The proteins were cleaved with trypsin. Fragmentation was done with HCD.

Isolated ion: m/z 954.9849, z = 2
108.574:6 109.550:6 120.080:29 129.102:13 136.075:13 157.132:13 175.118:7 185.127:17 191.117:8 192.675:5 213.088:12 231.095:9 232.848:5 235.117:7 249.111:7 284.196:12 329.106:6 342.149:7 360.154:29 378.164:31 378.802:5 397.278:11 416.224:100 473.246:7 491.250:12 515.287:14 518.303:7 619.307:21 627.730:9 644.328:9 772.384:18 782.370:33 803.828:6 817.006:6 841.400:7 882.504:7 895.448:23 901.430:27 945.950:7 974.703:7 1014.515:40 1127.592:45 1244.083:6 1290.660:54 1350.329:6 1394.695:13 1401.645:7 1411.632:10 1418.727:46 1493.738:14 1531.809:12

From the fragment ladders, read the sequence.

Precursor m/z 954.9849 at 2+ works out to 1907.955 Da neutral mass.

Reading from the C-terminal end, the y series starts at water plus a proton (19.018):
y1 175.118: +156.100 = R
y(n) 416.224: +241.106 = a gap of unknown composition
y(n) 515.287: +99.063 = V
y(n) 644.328: +129.041 = E
y(n) 772.384: +128.056 = Q
y(n) 901.430: +129.046 = E
y(n) 1014.515: +113.085 = L/I
y(n) 1127.592: +113.077 = L/I
y(n) 1290.660: +163.068 = Y
y(n) 1418.727: +128.067 = Q
y(n) 1531.809: +113.082 = L/I
From the final y ion to the full peptide (MH+): 377.15 = a gap of unknown composition

From a start of one proton (1.007), the b ions read from the N-terminal end:
b2 231.095: +230.088 = a gap consistent with E + T
b3 378.164: +147.069 = F
b4 491.250: +113.086 = L/I
b5 619.307: +128.057 = Q
b6 782.370: +163.063 = Y
b7 895.448: +113.078 = L/I
b(n) 1394.695: +499.247 = a gap of unknown composition

Reading, N- to C-terminus: [230.088 Da]FLQYLLEQEV[241.106 Da]R (unresolved stretches are given as masses). Any L could be I.

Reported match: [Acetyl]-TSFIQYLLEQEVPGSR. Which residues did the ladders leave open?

230.088 = [Acetyl]-TS (calculated 230.090)
241.106 = PGS (calculated 241.106)
Total: 1907.963 Da calculated, 1907.955 Da from the precursor.

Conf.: 0.99
Peak annotations: [(120.080, "imm F"), (136.075, "imm Y"), (175.118, "y1"), (213.088, "b2-H2O"), (231.095, "b2"), (360.154, "b3-H2O"), (378.164, "b3"), (416.224, "y4"), (473.246, "b4-H2O"), (491.250, "b4"), (515.287, "y5"), (619.307, "b5"), (644.328, "y6"), (772.384, "y7"), (782.370, "b6"), (895.448, "b7"), (901.430, "y8"), (1014.515, "y9"), (1127.592, "y10"), (1290.660, "y11"), (1394.695, "b11"), (1418.727, "y12"), (1493.738, "b12"), (1531.809, "y13")]